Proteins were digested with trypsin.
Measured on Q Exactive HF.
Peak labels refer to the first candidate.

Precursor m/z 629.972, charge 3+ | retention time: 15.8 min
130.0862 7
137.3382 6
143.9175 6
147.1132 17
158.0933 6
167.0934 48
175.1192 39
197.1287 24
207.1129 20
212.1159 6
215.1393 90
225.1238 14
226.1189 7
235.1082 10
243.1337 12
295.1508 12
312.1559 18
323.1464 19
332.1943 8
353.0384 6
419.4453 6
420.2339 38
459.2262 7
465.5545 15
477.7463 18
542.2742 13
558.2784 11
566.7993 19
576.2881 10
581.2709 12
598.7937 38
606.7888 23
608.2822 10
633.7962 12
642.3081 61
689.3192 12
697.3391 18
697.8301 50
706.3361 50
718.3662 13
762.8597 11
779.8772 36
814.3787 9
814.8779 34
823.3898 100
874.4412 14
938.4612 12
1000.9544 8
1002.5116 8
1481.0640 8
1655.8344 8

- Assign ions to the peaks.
  823.3898: y13++; 215.1393: a2; 642.3081: y10++; 697.8301: y11-NH3++; 706.3361: y11++; 175.1192: y1; 420.2339: y6++; 779.8772: y12++; 814.8779: y13-NH3++; 606.7888: y9++; 207.1129: internal SF-CO; 312.1559: b3-H2O; 697.3391: y11-H2O++; 477.7463: y7++; 225.1238: b2-H2O; 542.2742: y8++; 633.7962: y10-NH3++; 243.1337: b2; 235.1082: internal SF; 814.3787: y13-H2O++; 459.2262: b4-H2O; 158.0933: y1-NH3

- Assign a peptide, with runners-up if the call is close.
  ELSFQAEEDRKNHER 99%

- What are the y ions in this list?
  y1, y6, y7, y8, y9, y10, y11, y12 and y13.

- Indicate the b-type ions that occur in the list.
  b2.

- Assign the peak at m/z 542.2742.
  The peak at m/z 542.2742 is the ion y8++, which here means the last 8 residues (EDRKNHER), charge 2+.